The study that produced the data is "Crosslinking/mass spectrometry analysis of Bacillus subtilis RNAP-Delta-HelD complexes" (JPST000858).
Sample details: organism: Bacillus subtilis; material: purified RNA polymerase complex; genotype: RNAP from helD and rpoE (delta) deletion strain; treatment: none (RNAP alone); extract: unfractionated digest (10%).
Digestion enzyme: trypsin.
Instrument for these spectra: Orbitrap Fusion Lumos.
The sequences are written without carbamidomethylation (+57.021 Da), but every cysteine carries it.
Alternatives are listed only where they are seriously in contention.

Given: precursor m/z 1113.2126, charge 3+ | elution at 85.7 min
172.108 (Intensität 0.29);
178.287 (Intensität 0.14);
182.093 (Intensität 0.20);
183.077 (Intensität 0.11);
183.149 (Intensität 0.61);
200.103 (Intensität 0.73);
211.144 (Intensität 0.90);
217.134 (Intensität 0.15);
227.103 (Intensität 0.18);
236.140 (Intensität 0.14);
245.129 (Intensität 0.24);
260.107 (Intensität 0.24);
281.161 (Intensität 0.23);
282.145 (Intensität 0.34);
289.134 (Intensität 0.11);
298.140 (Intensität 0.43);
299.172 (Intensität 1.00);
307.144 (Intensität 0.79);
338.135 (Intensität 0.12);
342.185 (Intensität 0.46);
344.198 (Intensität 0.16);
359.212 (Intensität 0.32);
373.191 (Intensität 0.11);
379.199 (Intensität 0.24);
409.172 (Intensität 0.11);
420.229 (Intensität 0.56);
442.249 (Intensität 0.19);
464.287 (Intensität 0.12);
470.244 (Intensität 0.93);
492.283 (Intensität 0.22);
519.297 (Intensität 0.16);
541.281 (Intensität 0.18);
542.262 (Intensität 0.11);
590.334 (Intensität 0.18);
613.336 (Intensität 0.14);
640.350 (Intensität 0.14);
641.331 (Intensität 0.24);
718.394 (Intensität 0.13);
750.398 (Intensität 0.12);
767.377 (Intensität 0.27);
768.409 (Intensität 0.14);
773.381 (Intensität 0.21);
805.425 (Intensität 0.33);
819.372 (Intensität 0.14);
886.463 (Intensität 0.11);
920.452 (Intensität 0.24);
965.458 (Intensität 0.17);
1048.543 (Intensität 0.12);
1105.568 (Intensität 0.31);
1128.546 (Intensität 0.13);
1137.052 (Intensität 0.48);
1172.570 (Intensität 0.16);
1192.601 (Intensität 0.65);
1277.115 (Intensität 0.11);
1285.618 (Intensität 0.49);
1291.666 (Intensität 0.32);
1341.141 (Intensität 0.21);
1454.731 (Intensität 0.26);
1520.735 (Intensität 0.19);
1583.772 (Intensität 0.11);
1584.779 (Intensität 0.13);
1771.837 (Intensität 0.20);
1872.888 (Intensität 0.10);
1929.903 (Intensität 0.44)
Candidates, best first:
1. QAVPLMQPEAPFVGTGMEYVSGKDSGAAVICK	firm
PTMs: only the fixed ones | Elemental formula: C146H233N37O46S3 | Precursor mass error: -1.0 ppm | Share of listed intensity explained: 87% | Backbone bonds with an ion: 22 of 31 | Precursor neutral mass: 3336.616 Da | Order taken from the database: Q1-A2, P4-M6, P8-E9, P11-V13, G16-M17, G26-A27, C31-K32
Assignments:
307.144,y2
420.229,y3
519.297,y4
590.334,y5
718.394,y7
805.425,y8
920.452,y9
1048.543,y10
1105.568,y11
1192.601,y12
1291.666,y13
1454.731,y14
1583.772,y15
1771.837,y17
1872.888,y18
1929.903,y19
965.458,y19 2+
1137.052,y22 2+
1172.570,y23 2+
1285.618,y25 2+
200.103,b2
299.172,b3
640.350,b6
768.409,b7
289.134,y2-H2O
1128.546,y22-NH3 2+
1277.115,y25-NH3 2+
1341.141,y26-NH3 2+
182.093,b2-H2O
183.077,b2-NH3
281.161,b3-H2O
282.145,b3-NH3
379.199,b4-NH3
492.283,b5-NH3
750.398,b7-H2O
172.108,a2
183.149,internal-PL-CO
211.144,internal-PL
217.134,internal-PF-CO
227.103,internal-PE
245.129,internal-PF
260.107,internal-MQ
298.140,internal-PEA
342.185,internal-PLM
344.198,internal-PFV
373.191,internal-LMQ
470.244,internal-PLMQ
542.262,internal-PEAPF
641.331,internal-PEAPFV
1584.779,y15 iso1